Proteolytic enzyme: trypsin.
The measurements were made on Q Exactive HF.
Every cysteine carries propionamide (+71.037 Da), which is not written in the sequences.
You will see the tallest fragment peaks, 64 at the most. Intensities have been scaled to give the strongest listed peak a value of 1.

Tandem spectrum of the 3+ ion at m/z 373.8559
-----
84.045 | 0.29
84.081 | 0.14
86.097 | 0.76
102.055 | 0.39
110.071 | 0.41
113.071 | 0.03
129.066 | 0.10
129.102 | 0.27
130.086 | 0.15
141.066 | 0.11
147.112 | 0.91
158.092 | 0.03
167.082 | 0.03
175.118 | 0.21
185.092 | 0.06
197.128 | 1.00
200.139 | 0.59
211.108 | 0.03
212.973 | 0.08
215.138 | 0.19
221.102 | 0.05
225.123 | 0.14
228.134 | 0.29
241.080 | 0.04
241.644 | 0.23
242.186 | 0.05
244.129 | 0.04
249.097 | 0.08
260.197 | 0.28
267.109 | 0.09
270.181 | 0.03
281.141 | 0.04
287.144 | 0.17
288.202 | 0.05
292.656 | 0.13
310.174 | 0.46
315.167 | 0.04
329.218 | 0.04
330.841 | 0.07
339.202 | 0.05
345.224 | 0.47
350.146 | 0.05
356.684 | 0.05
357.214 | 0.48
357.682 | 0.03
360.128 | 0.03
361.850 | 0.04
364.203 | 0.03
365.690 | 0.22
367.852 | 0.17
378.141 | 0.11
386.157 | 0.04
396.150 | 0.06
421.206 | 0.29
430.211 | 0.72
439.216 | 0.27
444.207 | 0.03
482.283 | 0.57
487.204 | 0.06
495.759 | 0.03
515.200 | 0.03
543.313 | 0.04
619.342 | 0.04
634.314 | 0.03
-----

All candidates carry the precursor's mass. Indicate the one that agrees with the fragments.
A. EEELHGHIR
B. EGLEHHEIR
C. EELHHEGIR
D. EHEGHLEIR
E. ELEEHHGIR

ELEEHHGIR, listed as E. For the b and y ions, the match counts are 7 for A, 3 for B, 4 for C, 5 for D and 9 for E.

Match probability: 99%
Annotation: 84.045 is imm. E-H2O | 86.097 is imm. L/I | 102.055 is a1 | 110.071 is imm. H | 158.092 is y1-NH3 | 175.118 is y1 | 215.138 is a2 | 225.123 is b2-H2O | 241.644 is y4(2+) | 249.097 is EH-H2O internal | 267.109 is EH internal | 288.202 is y2 | 310.174 is y5(2+) | 330.841 is y8(3+) | 345.224 is y3 | 365.690 is y6-H2O(2+) | 367.852 is prec-H2O(3+) | 378.141 is EEH-H2O internal | 396.150 is EEH internal | 430.211 is y7-H2O(2+) | 439.216 is y7(2+) | 482.283 is y4 | 495.759 is y8(2+) | 619.342 is y5